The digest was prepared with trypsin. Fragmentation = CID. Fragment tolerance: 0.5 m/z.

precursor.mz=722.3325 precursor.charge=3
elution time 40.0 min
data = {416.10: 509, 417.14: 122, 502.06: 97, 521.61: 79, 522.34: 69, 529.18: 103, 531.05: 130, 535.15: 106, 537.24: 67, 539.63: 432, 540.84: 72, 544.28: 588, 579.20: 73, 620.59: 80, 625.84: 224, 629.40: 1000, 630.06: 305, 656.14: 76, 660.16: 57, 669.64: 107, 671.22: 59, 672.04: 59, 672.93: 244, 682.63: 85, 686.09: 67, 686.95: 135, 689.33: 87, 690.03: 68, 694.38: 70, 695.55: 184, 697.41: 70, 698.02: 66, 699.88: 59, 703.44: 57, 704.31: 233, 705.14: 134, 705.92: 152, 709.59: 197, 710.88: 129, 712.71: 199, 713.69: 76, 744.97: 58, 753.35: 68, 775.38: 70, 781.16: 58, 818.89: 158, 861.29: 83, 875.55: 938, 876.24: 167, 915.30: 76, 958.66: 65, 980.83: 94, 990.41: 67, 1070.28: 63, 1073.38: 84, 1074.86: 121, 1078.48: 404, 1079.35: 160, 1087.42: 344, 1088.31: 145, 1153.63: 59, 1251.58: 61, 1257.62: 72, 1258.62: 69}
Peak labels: 416.10 y(4)+, 529.18 y(5)+ +L, 660.16 y(6)+ +M, 775.38 y(7)+ +D, 990.41 y(9)+ +SQ, 1087.42 y(10)+ +P, 544.28 y(10)++, 625.84 y(11)++ +Y, 690.03 y(12)++ +Q, 502.06 b(4)+, 686.09 b(6)+ +PS, 915.30 b(8)+ +TQ, 1078.48 b(9)+ +Y, 539.63 b(9)++, 695.55 b(12)++ +PSQ, 753.35 b(13)++ +D, 818.89 b(14)++ +M, 875.55 b(15)++ +L, 535.15 y(10)-H2O++, 686.95 b(12)-H2O++, 417.14 y(4)+ M+1, 1079.35 b(9)+ M+1, 1088.31 y(10)+ M+1
Peptide: RGQC[+57.0215]PSTQYPSQDMLPGSR
Estimated confidence: 0.99
Could also be: none
Mods: carbamidomethylation on C4 | Chemical formula: C88H141N29O31S2 | Matched intensity: 50% | Bond coverage: 10 of 18 | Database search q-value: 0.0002 | Stretches of unproven order: R1-C4, P5-S6, S11-Q12, P16-R19